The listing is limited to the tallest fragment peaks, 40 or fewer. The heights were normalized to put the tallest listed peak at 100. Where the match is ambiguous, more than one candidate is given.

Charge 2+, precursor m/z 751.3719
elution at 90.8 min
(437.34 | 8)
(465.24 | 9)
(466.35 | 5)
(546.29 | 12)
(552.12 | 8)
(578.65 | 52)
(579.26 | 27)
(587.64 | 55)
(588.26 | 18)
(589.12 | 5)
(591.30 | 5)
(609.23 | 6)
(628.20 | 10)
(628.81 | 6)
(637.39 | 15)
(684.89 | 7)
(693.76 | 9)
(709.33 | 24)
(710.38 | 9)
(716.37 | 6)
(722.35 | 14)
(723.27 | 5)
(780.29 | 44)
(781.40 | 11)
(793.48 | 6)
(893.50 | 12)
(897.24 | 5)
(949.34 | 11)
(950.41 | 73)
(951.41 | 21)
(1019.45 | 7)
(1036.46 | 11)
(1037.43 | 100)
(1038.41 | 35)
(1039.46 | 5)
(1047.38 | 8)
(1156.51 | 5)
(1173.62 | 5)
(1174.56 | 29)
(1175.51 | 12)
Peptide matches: {"DIVHSGLAYTMER[Label:13C(6)15N(4)]": 0.99}
Modifications: a heavy SILAC label on R13
Elemental formula: C58[13C]6H102N14[15N]4O21S
Calculated mass: 1500.7270 Da
Intensity explained: 76%
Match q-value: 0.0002
Source protein: Glutamate dehydrogenase 1, mitochondrial (GLUD1, P00367)
Residues: 504-516
Order not fixed by the main ion series: T10-R13
Matched peaks:
(437.34 | 8) a4
(465.24 | 9) b4
(466.35 | 5) ?
(546.29 | 12) y4
(552.12 | 8) b5
(578.65 | 52) ?
(579.26 | 27) ?
(587.64 | 55) y10++
(588.26 | 18) ?
(589.12 | 5) ?
(591.30 | 5) b6-H2O
(609.23 | 6) b6
(628.20 | 10) ?
(628.81 | 6) ?
(637.39 | 15) y11++
(684.89 | 7) y12-H2O++
(693.76 | 9) y12++
(709.33 | 24) y5
(710.38 | 9) y5 13C
(716.37 | 6) ?
(722.35 | 14) b7
(723.27 | 5) b7 13C
(780.29 | 44) y6
(781.40 | 11) y6 13C
(793.48 | 6) b8
(893.50 | 12) y7
(897.24 | 5) ?
(949.34 | 11) ?
(950.41 | 73) y8
(951.41 | 21) y8 13C
(1019.45 | 7) y9-H2O
(1036.46 | 11) ?
(1037.43 | 100) y9
(1038.41 | 35) y9 13C
(1039.46 | 5) ?
(1047.38 | 8) ?
(1156.51 | 5) y10-H2O
(1173.62 | 5) ?
(1174.56 | 29) y10
(1175.51 | 12) y10 13C

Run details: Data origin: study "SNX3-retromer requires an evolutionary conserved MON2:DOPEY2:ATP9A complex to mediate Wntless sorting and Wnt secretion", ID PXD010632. The sample originates from Homo sapiens. The sample: strain: RPE-1; material: cell lysate; extract: GFP nanotrap immunoprecipitation; silac channels: GFP (light), GFP-SNX3 (medium), GFP-SNX12 (heavy). Protease used: trypsin. Precursors were fragmented using CID; instrument: LTQ Orbitrap Velos. Fragment tolerance: 0.5 m/z.